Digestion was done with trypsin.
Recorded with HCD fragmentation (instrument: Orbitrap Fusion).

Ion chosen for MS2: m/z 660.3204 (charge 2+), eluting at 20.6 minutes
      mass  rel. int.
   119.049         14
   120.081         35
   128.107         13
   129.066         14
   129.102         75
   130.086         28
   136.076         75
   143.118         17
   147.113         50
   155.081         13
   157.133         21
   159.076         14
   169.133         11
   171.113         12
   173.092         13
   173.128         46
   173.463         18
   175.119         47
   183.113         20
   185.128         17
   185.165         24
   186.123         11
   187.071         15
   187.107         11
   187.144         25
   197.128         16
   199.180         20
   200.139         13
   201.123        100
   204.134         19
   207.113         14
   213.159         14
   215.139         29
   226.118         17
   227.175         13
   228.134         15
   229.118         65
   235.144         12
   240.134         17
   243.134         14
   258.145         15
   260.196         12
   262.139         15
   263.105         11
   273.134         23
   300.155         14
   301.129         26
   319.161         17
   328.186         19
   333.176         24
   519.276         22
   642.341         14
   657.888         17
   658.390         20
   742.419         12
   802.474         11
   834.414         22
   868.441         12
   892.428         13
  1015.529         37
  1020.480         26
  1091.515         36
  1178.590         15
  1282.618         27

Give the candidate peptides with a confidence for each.
VEAGEDSITVDGK
Chance of being right: 99%
Runners-up: n/a

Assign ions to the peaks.
129.102 → y1-H2O
130.086 → y1-NH3
147.113 → y1
186.123 → y2-H2O
187.107 → y2-NH3
201.123 → a2
204.134 → y2
229.118 → b2
300.155 → b3
319.161 → y3
519.276 → y5
834.414 → y8
1020.480 → y10
1091.515 → y11